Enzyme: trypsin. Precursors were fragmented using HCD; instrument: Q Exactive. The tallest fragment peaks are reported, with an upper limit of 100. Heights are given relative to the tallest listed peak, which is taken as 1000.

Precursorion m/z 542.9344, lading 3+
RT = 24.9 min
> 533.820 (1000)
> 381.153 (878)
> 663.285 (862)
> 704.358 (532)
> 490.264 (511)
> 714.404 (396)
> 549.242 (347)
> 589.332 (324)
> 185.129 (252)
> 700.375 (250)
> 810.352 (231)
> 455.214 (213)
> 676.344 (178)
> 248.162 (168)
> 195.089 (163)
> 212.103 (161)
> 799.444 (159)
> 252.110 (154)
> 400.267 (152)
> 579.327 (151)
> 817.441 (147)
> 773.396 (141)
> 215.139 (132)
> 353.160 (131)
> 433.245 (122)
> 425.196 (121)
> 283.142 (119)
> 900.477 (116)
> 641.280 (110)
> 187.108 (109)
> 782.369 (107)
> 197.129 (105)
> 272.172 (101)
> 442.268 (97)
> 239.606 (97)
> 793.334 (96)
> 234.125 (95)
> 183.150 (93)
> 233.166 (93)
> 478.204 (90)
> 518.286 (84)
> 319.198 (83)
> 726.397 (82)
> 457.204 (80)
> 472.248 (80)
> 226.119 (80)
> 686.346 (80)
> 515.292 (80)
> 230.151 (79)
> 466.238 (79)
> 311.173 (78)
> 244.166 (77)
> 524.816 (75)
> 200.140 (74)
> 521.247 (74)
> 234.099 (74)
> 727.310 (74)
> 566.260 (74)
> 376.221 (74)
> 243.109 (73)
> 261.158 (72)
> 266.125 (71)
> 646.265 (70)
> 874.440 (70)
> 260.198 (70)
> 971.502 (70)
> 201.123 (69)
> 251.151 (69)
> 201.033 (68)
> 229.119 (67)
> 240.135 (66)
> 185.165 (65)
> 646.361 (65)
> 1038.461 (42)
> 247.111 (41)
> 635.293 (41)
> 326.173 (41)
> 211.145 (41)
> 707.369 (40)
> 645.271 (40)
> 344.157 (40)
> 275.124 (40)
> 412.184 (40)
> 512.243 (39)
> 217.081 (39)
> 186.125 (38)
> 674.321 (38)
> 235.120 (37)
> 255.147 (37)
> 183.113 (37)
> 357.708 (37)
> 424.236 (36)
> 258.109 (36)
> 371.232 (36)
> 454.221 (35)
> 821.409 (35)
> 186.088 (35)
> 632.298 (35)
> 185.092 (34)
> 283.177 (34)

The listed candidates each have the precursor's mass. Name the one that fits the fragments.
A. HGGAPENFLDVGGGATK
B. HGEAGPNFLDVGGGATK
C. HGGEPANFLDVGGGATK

Answer: C

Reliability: very strong
Matched peaks:
381.153,b4
663.285,b7
704.358,y8
490.264,y6
549.242,b6
589.332,y7
810.352,b8
248.162,y2
195.089,b2
799.444,y9-H2O
252.110,b3
817.441,y9
353.160,a4
433.245,y5
283.142,int. PAN
239.606,b5++
793.334,b8-NH3
233.166,int. FL-CO
478.204,b5
319.198,y3
472.248,y6-H2O
686.346,y8-H2O
230.151,y2-H2O
521.247,a6
234.099,b3-H2O
376.221,y4
243.109,int. GGGA
261.158,int. FL
646.265,b7-NH3
201.123,int. LD-CO
229.119,int. LD
1038.461,b10
635.293,a7
645.271,b7-H2O
275.124,b6++
412.184,int. EPAN
186.088,int. AN